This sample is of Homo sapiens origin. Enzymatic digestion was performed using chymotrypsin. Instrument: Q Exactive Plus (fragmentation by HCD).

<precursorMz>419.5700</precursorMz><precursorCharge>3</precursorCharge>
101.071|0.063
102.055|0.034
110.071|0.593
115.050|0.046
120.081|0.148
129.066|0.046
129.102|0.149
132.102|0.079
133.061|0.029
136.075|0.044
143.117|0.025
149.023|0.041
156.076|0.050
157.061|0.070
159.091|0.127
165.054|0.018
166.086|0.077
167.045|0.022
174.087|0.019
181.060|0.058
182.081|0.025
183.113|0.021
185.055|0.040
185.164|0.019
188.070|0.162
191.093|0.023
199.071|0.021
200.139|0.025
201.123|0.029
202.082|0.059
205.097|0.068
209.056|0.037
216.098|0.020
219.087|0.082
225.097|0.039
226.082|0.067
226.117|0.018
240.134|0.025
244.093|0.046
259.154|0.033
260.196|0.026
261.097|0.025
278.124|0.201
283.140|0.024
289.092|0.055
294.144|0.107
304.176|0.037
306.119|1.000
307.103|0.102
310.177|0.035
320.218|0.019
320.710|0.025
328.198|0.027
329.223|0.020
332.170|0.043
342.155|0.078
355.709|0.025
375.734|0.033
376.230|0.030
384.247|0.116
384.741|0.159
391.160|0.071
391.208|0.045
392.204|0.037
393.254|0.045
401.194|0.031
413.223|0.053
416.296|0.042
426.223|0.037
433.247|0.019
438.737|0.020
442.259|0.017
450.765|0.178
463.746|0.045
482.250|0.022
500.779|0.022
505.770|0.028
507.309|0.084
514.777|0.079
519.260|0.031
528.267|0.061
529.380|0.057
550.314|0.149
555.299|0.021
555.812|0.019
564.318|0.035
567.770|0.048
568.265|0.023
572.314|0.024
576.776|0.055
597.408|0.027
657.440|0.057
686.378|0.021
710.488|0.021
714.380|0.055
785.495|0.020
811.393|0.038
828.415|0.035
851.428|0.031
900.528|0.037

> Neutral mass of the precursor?
Result 1255.688 Da; calc: (m/z − 1.00728) × 3.

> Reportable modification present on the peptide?
None to report.

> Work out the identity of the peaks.
y1 132.102; y2 260.196; y3 416.296; y4 529.380; y5 657.440; y5^2 329.223; y6 785.495; y6^2 393.254; y7 900.528; y7^2 450.765; y8^2 507.309; b2 244.093; y3-NH3^2 200.139; y5-NH3^2 320.710; y6-NH3^2 384.741; y7-NH3^2 442.259; y9-NH3^2 555.812; b2-H2O 226.082; a1 102.055; a2 216.098; immonium Q 101.071

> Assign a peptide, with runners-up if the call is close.
ENLDQQLRKL
Conf.: 99%

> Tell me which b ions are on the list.
b2.